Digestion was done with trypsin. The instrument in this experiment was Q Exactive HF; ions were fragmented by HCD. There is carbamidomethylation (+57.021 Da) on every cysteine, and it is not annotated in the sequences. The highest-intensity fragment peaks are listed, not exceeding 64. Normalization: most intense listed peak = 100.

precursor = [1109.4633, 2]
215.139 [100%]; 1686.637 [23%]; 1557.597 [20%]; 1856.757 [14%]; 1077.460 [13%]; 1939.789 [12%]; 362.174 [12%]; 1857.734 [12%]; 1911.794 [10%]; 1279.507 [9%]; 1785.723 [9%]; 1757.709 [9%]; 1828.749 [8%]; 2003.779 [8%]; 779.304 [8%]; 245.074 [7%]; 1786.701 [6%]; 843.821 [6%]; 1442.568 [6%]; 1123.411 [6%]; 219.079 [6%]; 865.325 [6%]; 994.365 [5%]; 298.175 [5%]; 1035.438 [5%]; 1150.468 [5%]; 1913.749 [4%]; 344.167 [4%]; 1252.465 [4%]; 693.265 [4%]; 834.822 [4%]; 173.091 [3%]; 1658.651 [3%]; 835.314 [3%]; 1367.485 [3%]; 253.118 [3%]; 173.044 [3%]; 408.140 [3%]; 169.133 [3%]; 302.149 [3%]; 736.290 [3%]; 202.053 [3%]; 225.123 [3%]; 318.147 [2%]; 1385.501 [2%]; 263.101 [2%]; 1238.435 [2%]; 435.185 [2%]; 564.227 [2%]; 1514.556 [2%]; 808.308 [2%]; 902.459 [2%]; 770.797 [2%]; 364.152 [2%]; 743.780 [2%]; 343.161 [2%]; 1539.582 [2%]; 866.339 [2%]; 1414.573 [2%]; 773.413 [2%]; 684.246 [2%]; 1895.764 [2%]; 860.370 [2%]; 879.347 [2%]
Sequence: ATFDEEEGRDEYDEVAM(+15.99)PV
Estimated confidence: firm
Alternative assignments: none in contention
Modified residues: oxidation on M17
Monoisotopic mass: 2216.9056 Da
Mass error: +2.9 ppm
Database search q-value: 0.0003
Residues whose order the peaks leave open: A1-T2, F3-D4, E7-G8, P18-V19
Explained peaks:
173.091	b2
215.139	y2
219.079	internal AM(+15.99)
245.074	internal DE
263.101	internal FD
298.175	y3-CH4SO
302.149	b3-H2O
318.147	internal VAM(+15.99)
362.174	y3
364.152	internal TFD
408.140	internal DEY
435.185	b4
564.227	b5
693.265	b6
770.797	b13-NH3²⁺
779.304	b13²⁺
834.822	b14-H2O²⁺
835.314	b14-NH3²⁺
843.821	b14²⁺
879.347	b8
1035.438	b9
1077.460	prec-CH4SO²⁺
1150.468	b10
1279.507	b11
1414.573	a12
1442.568	b12
1539.582	b13-H2O
1557.597	b13
1658.651	a14
1686.637	b14
1757.709	a15
1785.723	b15
1828.749	a16
1856.757	b16
1939.789	b17-CH4SO
2003.779	b17